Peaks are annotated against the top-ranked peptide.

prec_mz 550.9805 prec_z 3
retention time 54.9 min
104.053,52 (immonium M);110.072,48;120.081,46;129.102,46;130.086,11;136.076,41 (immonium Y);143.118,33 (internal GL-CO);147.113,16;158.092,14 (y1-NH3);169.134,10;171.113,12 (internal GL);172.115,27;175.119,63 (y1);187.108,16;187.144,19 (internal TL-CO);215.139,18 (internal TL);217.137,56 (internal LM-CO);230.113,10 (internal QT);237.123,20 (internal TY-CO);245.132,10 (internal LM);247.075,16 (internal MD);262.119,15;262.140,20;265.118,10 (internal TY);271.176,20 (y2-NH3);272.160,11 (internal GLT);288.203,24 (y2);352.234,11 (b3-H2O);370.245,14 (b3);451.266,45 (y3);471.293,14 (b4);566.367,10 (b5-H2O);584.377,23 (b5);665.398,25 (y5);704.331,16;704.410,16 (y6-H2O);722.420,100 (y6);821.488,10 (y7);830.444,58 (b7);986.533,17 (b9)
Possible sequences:
#1 KLQTLMDVGLTYIR - 0.99
Modified residues: none
Formula: C74H127N19O21S
Precursor error: +1.3 ppm
Intensity explained: 74%
Bonds covered: 9 of 13
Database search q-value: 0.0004
Source protein: UvrABC system protein A (uvrA, Q8X5U9)
Protein positions: 809-822

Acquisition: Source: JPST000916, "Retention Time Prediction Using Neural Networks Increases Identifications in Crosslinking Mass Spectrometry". The sample was prepared from Escherichia coli. Sample conditions: strain: K-12 BW25113; material: cell lysate (soluble high molecular weight proteome); treatment: crosslinked with disuccinimidyl suberate; extract: SEC fractions pooled, SCX and hSAX fractionation; fraction: SCX 18, hSAX 10. Digest: trypsin. The mass spectrometer used for acquisition was Q Exactive.